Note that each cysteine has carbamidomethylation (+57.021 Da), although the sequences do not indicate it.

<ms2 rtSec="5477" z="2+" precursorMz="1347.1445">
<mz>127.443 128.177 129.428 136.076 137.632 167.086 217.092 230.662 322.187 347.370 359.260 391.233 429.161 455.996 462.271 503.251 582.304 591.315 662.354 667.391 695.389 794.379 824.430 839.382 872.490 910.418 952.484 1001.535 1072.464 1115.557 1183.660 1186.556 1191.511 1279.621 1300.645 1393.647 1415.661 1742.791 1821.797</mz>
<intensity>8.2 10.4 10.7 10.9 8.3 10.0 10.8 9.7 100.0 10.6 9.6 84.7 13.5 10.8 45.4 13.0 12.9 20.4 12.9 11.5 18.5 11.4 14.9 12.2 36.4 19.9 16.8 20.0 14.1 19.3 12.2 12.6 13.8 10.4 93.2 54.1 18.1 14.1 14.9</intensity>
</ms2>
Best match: LAHPYLEQYYDPSDEPIAEAPFK
Certainty: high
Modified residues: none
Formula: C126H177N27O39
Calculated mass: 2692.2697 Da
Precursor mass error: +1.8 ppm
Explained intensity: 77%
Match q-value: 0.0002
Protein: Mitogen-activated protein kinase 1 (MAPK1, P28482)
Residues: 308-330
Species: Homo sapiens
Precursor neutral mass: 2692.274 Da
Order taken from the database: L1-H3, P4-Y5, P12-D14, P16-I17, P21-K23
Ions assigned: 136.076 (imm Y) | 322.187 (b3) | 391.233 (y3) | 429.161 (int. PSDE) | 462.271 (y4) | 503.251 (int. PYLE) | 582.304 (b5) | 591.315 (y5) | 662.354 (y6) | 667.391 (a6) | 695.389 (b6) | 794.379 (int. PYLEQY) | 824.430 (b7) | 872.490 (y8) | 952.484 (b8) | 1001.535 (y9) | 1115.557 (b9) | 1186.556 (y20(2+)) | 1300.645 (y12) | 1393.647 (b11) | 1415.661 (y13) | 1821.797 (b15)

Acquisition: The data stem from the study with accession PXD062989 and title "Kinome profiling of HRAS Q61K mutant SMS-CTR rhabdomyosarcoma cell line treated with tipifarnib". The sample was taken from Homo sapiens. Experimental condition: strain: SMS-CTR; material: rhabdomyosarcoma cell line; genotype: HRAS Q61K mutant; extract: multiplexed kinase inhibitor bead enrichment. Cleavage enzyme: trypsin. Instrument = Q Exactive HF; fragmentation = HCD.